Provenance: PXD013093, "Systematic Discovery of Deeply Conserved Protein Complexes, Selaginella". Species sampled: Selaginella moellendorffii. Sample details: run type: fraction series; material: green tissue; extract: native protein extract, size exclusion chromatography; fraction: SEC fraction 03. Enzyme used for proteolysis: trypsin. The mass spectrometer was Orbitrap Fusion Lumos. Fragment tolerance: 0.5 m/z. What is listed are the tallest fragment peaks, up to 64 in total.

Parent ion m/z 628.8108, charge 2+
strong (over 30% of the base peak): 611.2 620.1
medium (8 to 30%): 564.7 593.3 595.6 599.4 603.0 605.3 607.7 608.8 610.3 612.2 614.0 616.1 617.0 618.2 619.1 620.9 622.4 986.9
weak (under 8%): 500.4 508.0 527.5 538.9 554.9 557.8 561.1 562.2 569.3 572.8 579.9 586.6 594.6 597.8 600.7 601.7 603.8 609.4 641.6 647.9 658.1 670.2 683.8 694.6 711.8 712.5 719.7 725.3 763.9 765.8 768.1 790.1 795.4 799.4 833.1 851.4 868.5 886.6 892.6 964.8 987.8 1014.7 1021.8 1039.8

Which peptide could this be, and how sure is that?
ELSSQIHDEAK
Reliability: strong, 95%

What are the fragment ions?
{"620.1": "prec-H2O++", "599.4": "y5", "795.4": "b7", "712.5": "y6"}